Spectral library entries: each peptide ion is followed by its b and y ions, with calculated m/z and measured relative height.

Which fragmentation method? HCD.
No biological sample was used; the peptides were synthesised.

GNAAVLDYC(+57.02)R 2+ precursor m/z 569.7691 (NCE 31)
[726.324, 100] y(5)
[825.392, 70] y(6)
[243.109, 48] b(3)
[896.429, 41] y(7)
[613.240, 41] y(4)
[172.072, 39] b(2)
[498.213, 33] y(3)
[314.146, 21] b(4)
[967.467, 14] y(8)
[413.214, 7] b(5)
[175.119, 5] y(1)
[335.150, 4] y(2)
[526.298, 1] b(6)
[363.666, 1] y(5)++

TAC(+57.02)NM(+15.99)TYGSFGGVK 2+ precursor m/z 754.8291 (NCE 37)
[651.346, 100] y(7)
[814.409, 67] y(8)
[360.224, 56] y(4)
[915.457, 46] y(9)
[147.113, 38] y(1)
[507.293, 38] y(5)
[173.092, 34] b(2)
[594.325, 27] y(6)
[303.203, 20] y(3)
[333.123, 12] b(3)
[246.181, 10] y(2)
[1062.492, 7] y(10)
[1176.535, 5] y(11)
[447.166, 4] b(4)

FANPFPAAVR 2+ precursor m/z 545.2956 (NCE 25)
[757.436, 100] y(7)
[436.243, 57] y(8)++
[513.314, 36] y(5)
[333.156, 35] b(3)
[379.221, 26] y(7)++
[219.113, 25] b(2)
[871.478, 16] y(8)
[660.383, 9] y(6)
[330.695, 6] y(6)++
[942.516, 4] y(9)
[430.208, 3] b(4)
[257.161, 3] y(5)++
[577.277, 2] b(5)
[175.119, 2] y(1)
[471.761, 1] y(9)++
[416.262, 1] y(4)
[345.224, 1] y(3)
[274.187, 1] y(2)

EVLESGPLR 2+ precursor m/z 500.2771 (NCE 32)
[529.309, 100] y(5)
[771.436, 74] y(7)
[658.352, 69] y(6)
[229.118, 28] b(2)
[442.277, 27] y(4)
[175.119, 15] y(1)
[385.256, 8] y(3)
[342.202, 5] b(3)
[288.203, 4] y(2)
[221.642, 2] y(4)++
[870.504, 2] y(8)
[558.277, 1] b(5)
[471.245, 1] b(4)
[435.756, 1] y(8)++

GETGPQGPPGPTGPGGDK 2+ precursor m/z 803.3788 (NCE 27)
[979.484, 100] y(11)
[1036.506, 76] y(12)
[631.305, 66] y(7)
[631.312, 66] y(14)++
[659.823, 55] y(15)++
[710.347, 53] y(16)++
[627.273, 32] b(7)
[882.432, 26] y(10)
[785.379, 24] y(9)
[530.257, 19] y(6)
[473.235, 18] y(5)
[570.252, 18] b(6)
[728.357, 15] y(8)
[1261.617, 12] y(14)
[147.113, 9] y(1)
[1076.501, 8] b(12)
[878.400, 6] b(10)
[1133.522, 6] b(13)
[724.326, 6] b(8)
[490.246, 6] y(11)++
[319.161, 6] y(3)
[1318.639, 5] y(15)
[345.140, 5] b(4)
[187.071, 5] b(2)
[1459.645, 4] b(17)
[262.140, 4] y(2)
[376.183, 3] y(4)

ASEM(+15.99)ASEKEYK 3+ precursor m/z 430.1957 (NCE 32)
[854.425, 100] y(7)
[310.176, 87] y(2)
[783.388, 74] y(6)
[147.113, 71] y(1)
[609.271, 65] y(10)++
[501.234, 58] y(8)++
[159.076, 49] b(2)
[567.314, 39] y(4)
[427.716, 39] y(7)++
[392.198, 31] y(6)++
[696.356, 18] y(5)
[439.219, 18] y(3)
[565.755, 13] y(9)++

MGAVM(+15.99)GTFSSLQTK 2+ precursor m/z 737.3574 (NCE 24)
[1115.540, 100] y(10)
[968.505, 90] y(9)
[260.106, 61] b(3)
[607.808, 41] y(11)++
[359.175, 32] b(4)
[810.436, 32] y(7)
[663.367, 25] y(6)
[506.210, 23] b(5)
[248.160, 20] y(2)
[558.274, 19] y(10)++
[911.483, 15] y(8)
[576.335, 14] y(5)
[376.219, 13] y(3)
[671.837, 13] y(13)++
[643.326, 12] y(12)++
[1214.609, 11] y(11)
[189.069, 10] b(2)
[147.113, 6] y(1)
[489.303, 6] y(4)
[1226.554, 6] b(12)
[811.348, 6] b(8)
[664.279, 5] b(7)
[1342.667, 5] y(13)
[563.232, 4] b(6)
[1098.496, 4] b(11)
[898.380, 3] b(9)
[1327.602, 2] b(13)
[1285.646, 2] y(12)
[985.412, 2] b(10)

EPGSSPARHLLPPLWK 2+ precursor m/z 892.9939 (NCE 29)
[640.382, 100] y(5)
[1145.606, 83] b(11)
[828.473, 28] y(15)++
[333.192, 19] y(2)
[819.941, 10] b(15)++
[726.902, 9] b(14)++
[1452.796, 9] b(14)
[543.329, 9] y(4)
[621.833, 7] b(12)++
[147.113, 6] y(1)
[1032.522, 6] b(10)
[753.466, 6] y(6)
[779.946, 6] y(14)++
[1327.800, 6] y(11)
[1242.659, 5] b(12)
[573.307, 5] b(11)++
[670.359, 3] b(13)++
[782.379, 3] b(8)
[446.276, 3] y(3)

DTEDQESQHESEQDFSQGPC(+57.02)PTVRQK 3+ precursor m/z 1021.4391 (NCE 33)
[728.441, 100] y(6)
[1042.546, 97] y(9)
[985.525, 59] y(8)
[521.777, 39] y(9)++
[1257.637, 27] y(11)
[493.266, 23] y(8)++
[1170.605, 22] y(10)
[217.082, 21] b(2)
[431.272, 20] y(3)
[1065.487, 17] y(18)++
[888.472, 15] y(7)
[1199.445, 15] b(10)
[1070.402, 15] b(9)
[461.151, 15] b(4)
[1173.032, 14] y(20)++
[629.322, 14] y(11)++
[718.253, 13] b(6)
[702.856, 13] y(12)++
[1415.519, 12] b(12)
[1658.605, 11] b(14)
[346.124, 10] b(3)
[589.210, 10] b(5)
[1237.554, 10] y(21)++
[1404.705, 9] y(12)
[1286.477, 9] b(11)
[530.341, 9] y(4)
[585.806, 8] y(10)++
[996.958, 7] y(17)++
[1543.578, 7] b(13)
[932.436, 6] y(16)++
[631.389, 6] y(5)
[829.806, 6] b(14)++
[1359.096, 6] y(23)++
[1519.732, 6] y(13)
[1129.516, 5] y(19)++
[444.740, 4] y(7)++
[772.293, 4] b(13)++
[760.370, 4] y(13)++
[1301.583, 4] y(22)++
[824.399, 4] y(14)++
[1423.618, 3] y(24)++
[708.263, 3] b(12)++
[364.724, 3] y(6)++
[1647.791, 3] y(14)
[805.285, 3] b(7)
[147.113, 3] y(1)
[275.171, 3] y(2)

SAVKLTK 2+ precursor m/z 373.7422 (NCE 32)
[588.408, 100] y(5)
[489.340, 92] y(4)
[159.076, 92] b(2)
[361.245, 91] y(3)
[248.160, 74] y(2)
[147.113, 60] y(1)
[330.226, 43] y(6)++
[294.708, 27] y(5)++
[659.445, 20] y(6)
[499.324, 16] b(5)
[258.145, 14] b(3)
[600.372, 8] b(6)
[245.173, 5] y(4)++
[386.240, 5] b(4)

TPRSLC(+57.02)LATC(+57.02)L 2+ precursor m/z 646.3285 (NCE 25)
[292.133, 100] y(2)
[899.477, 93] b(8)
[1000.524, 89] b(9)
[393.180, 46] y(3)
[828.440, 37] b(7)
[450.242, 23] b(8)++
[500.766, 21] b(9)++
[715.356, 16] b(6)
[580.781, 14] b(10)++
[464.217, 11] y(4)
[555.325, 9] b(5)
[414.723, 9] b(7)++
[1160.555, 7] b(10)
[577.301, 6] y(5)
[132.102, 4] y(1)
[355.209, 3] b(3)
[737.332, 3] y(6)
[595.805, 3] y(10)++
[358.181, 2] b(6)++
[442.241, 1] b(4)
[1093.549, 1] y(9)
[199.108, 1] b(2)

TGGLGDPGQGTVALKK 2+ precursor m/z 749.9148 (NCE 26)
[998.599, 100] y(10)
[501.230, 55] b(6)
[499.803, 16] y(10)++
[1170.648, 15] y(12)
[216.098, 12] b(3)
[670.880, 12] y(14)++
[329.182, 9] b(4)
[716.466, 8] y(7)
[1113.626, 7] y(11)
[585.828, 6] y(12)++
[275.208, 6] y(2)
[459.329, 5] y(4)
[642.370, 5] y(13)++
[1224.622, 4] b(14)
[783.363, 4] b(9)
[699.391, 4] y(15)++
[388.292, 4] y(3)
[147.113, 4] y(1)
[901.547, 3] y(9)
[386.203, 3] b(5)
[1111.538, 3] b(13)
[558.397, 2] y(5)
[557.317, 2] y(11)++
[1040.501, 2] b(12)
[844.525, 1] y(8)
[941.432, 1] b(11)
[159.076, 1] b(2)
[655.305, 1] b(8)
[659.445, 1] y(6)
[1352.717, 1] b(15)
[1340.753, 1] y(14)
[598.283, 1] b(7)
[840.385, 1] b(10)

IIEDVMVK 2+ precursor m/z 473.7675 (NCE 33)
[720.360, 100] y(6)
[833.444, 47] y(7)
[377.222, 31] y(3)
[246.181, 31] y(2)
[476.290, 30] y(4)
[591.317, 20] y(5)
[147.113, 20] y(1)
[227.175, 18] b(2)
[417.225, 2] y(7)++
[471.245, 2] b(4)
[570.313, 1] b(5)
[356.218, 1] b(3)

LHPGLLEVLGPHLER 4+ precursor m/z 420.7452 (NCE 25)
[411.235, 100] y(7)++
[518.309, 77] b(5)
[354.693, 76] y(6)++
[460.769, 67] y(8)++
[525.291, 57] y(9)++
[708.379, 33] y(6)
[251.150, 29] b(2)
[631.393, 27] b(6)
[760.435, 24] b(7)
[326.182, 22] y(5)++
[821.463, 13] y(7)
[277.656, 11] y(4)++
[380.721, 11] b(7)++
[651.357, 9] y(5)
[477.277, 9] y(13)+++
[417.246, 9] y(3)
[405.224, 9] b(4)
[175.119, 7] y(1)
[554.305, 7] y(4)
[316.200, 5] b(6)++
[859.504, 5] b(8)
[581.833, 5] y(10)++
[388.224, 5] y(10)+++
[304.162, 4] y(2)
[307.515, 2] y(8)+++